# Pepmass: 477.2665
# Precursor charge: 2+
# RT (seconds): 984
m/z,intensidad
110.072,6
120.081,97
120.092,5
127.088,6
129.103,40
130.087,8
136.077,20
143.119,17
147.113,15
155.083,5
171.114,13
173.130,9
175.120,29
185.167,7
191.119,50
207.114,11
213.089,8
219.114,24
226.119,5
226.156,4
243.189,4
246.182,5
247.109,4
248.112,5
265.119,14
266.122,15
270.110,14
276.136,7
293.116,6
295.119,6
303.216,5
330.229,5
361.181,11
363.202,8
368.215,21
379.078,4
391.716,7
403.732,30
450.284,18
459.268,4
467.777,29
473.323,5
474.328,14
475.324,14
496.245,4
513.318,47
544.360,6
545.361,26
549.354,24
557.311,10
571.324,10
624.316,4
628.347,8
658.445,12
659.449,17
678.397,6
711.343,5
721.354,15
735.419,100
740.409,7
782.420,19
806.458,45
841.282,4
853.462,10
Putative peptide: FAGEVFKR (confidence 0.99)
Formula: C45H68N12O11; Calculated monoisotopic mass: 952.5131 Da; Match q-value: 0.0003; Neutral mass: 952.518 Da
Fragment assignments: 120.081 imm(F) | 175.120 y1 | 191.119 a2 | 219.114 b2 | 276.136 b3 | 303.216 y2 | 368.215 y6++ | 403.732 y7++ | 450.284 y3 | 549.354 y4 | 678.397 y5 | 735.419 y6 | 806.458 y7
Probably co-isolated: VAGPDPAGLR [z=2] - 171.114 b2 | 513.318 y5 | 628.347 y6 | 782.420 y8 | 853.462 y9

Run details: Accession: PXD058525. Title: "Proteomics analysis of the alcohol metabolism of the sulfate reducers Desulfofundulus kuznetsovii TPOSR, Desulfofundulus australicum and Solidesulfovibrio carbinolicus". The digest was prepared with trypsin. Data were collected with HCD fragmentation on Orbitrap Exploris 480.